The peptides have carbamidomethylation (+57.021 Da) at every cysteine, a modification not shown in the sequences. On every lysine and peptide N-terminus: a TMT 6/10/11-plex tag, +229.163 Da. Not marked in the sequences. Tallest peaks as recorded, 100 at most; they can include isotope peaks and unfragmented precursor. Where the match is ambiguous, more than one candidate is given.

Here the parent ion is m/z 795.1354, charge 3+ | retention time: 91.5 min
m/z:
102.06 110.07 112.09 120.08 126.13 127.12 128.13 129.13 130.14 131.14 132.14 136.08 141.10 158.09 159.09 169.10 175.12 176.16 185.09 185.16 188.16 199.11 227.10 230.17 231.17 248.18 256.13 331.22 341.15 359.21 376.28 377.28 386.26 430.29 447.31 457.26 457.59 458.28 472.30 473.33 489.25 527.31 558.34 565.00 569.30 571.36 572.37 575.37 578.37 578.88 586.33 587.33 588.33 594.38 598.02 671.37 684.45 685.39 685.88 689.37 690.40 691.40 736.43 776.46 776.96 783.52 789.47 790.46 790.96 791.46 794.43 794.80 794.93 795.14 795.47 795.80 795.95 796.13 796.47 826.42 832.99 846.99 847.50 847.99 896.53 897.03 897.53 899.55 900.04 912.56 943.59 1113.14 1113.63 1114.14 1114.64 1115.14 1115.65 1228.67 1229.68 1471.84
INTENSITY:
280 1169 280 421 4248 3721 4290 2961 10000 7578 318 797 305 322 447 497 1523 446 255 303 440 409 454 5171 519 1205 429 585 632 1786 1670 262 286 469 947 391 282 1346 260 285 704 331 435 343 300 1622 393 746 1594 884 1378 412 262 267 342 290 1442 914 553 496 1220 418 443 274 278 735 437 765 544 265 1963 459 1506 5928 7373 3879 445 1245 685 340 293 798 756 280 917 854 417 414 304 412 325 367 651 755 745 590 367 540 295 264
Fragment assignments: 175.12 y1+ +R; 586.33 y6+; 943.59 y7+ +K; 472.30 y7++; 578.37 y9++ +LV; 1471.84 y13+; 736.43 y13++; 359.21 b1+ +E; 458.28 b2+ +V; 571.36 b3+ +L; 684.45 b4+ +L; 783.52 b5+ +V; 912.56 b6+ +E; 1113.63 b9+ +SGG; 1228.67 b10+ +D; 899.55 b13++ +LVK; 158.09 y1-NH3+; 569.30 y6-NH3+; 331.22 a1+; 430.29 a2+; 789.47 parent-NH3+++; 795.14 parent+++; 102.06 imm(E); 112.09 imm(R-NH3); 230.17 whole tag; 126.13 reporter; 127.12 reporter; 128.13 reporter; 129.13 reporter; 130.14 reporter; 131.14 reporter; 132.14 reporter isotope; 231.17 whole tag isotope; 572.37 b3+ isotope; 578.88 y9++ isotope; 587.33 y6+ isotope; 795.47 parent+++ isotope; 795.80 parent+++ 2nd isotope; 796.13 parent+++ 3rd isotope; 900.04 b13++ isotope; 1114.64 b9+ isotope; 1115.65 b9+ 2nd isotope; 1229.68 b10+ isotope
Candidate sequences:
1. EVLLVESGGDLVKPGGSLR | 99%
PTMs: only the fixed ones | Mass error: -1.9 ppm | Cleavages seen: 11 of 18 | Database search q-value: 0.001 | Measured neutral mass: 2382.384 Da | Cleavage: one end was not made by the enzyme | Order not shown by the fragments: S7-G9, L11-V12, P14-L18

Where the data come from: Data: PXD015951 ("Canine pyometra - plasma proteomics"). Sampled organism(s): Canis lupus familiaris. Conditions of this sample: material: blood plasma. Digestion was done with trypsin. The mass spectrometer was Q Exactive Plus.